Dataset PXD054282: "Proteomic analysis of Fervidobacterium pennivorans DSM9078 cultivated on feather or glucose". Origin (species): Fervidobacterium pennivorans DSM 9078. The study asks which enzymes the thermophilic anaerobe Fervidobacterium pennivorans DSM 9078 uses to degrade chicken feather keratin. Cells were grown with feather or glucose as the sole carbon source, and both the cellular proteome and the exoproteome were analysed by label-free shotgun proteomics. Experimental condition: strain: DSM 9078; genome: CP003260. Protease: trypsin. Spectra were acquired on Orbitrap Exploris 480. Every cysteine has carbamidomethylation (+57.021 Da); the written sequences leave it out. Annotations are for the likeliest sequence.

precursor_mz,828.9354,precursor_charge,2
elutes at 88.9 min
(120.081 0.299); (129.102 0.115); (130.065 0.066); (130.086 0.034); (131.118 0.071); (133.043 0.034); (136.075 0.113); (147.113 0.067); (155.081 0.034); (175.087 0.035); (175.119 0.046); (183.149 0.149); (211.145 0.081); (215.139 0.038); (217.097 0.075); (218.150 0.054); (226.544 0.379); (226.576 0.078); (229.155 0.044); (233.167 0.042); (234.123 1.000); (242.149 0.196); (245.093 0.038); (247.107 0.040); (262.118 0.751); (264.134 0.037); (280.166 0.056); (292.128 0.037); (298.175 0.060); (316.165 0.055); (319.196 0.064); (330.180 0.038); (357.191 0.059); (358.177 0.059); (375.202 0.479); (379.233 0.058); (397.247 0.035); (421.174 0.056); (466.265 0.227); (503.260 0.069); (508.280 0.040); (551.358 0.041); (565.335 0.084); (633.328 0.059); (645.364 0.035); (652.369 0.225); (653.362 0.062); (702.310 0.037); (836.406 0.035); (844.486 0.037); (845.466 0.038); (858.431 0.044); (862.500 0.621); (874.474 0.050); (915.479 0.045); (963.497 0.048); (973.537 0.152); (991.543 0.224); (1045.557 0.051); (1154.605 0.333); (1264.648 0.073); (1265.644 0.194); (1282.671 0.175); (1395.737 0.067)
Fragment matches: 147.113 [y1 +K], 218.150 [y2 +A], 319.196 [y3 +T], 466.265 [y4 +F], 565.335 [y5 +V], 652.369 [y6 +S], 862.500 [y8 +PI], 991.543 [y9 +E], 1154.605 [y10 +Y], 1282.671 [y11 +Q], 1395.737 [y12 +I], 262.118 [b2 +NF], 375.202 [b3 +I], 503.260 [b4 +Q], 129.102 [y1-18], 130.086 [y1-17], 844.486 [y8-18], 845.466 [y8-17], 973.537 [y9-18], 1264.648 [y11-18], 1265.644 [y11-17], 633.328 [y11-17(2+)], 245.093 [b2-17], 357.191 [b3-18], 358.177 [b3-17], 234.123 [a2], 183.149 [internal PI-28], 211.145 [internal PI], 242.149 [internal IQ], 264.134 [internal QY-28], 280.166 [internal PIS-18], 292.128 [internal QY], 298.175 [internal PIS], 397.247 [internal PISV], 421.174 [internal QYE], 645.364 [internal PISVFT], 120.081 [imm. F], 136.075 [imm. Y]
Sequence: NFIQYEPISVFTAK
ID confidence: 99%
Modified residues: none
Calculated mass: 1655.8559 Da
Mass error: +0.2 ppm
Taxon: Fervidobacterium pennivorans
Precursor neutral mass: 1655.856 Da
Stretches of unproven order: N1-F2, P7-I8